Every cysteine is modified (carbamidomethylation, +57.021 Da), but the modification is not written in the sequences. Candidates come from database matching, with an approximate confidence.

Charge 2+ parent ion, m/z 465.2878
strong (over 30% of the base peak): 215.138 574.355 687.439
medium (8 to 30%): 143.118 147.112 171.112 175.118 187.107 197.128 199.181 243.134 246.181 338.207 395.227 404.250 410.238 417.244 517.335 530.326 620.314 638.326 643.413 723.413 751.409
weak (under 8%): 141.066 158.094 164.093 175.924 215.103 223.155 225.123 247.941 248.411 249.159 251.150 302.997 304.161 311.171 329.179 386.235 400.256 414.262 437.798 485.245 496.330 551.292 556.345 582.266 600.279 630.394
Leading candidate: ELLGLGTVK
Match probability: 99%
Monoisotopic mass: 928.5593 Da
Mass error: +1.8 ppm
Cleavages seen: 6 of 8
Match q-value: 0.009
Species: Caenorhabditis elegans
Measured neutral mass: 928.561 Da
Assigned peaks: y1 147.11, y2 246.18, y4 404.25, y5 517.34, y6 574.36, y7 687.44, b2 243.13, y4-H2O 386.24, y6-H2O 556.35, b2-H2O 225.12, b3-H2O 338.21, b4-H2O 395.23, a2 215.14, int LG-CO 143.12, int LG 171.11, int GLGT 329.18

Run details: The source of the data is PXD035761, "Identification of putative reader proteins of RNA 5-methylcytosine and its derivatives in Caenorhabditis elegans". The sample analysed here came from Caenorhabditis elegans. Recorded for this sample: material: whole worm lysate, RNA bait pulldown; time: gravid adult; medium: NGM plates with E. coli HB101. The enzyme used for digestion was trypsin. Note that the instrument was Q Exactive. Multiply charged fragments may be listed at their singly charged m/z, since the data were charge-deconvoluted.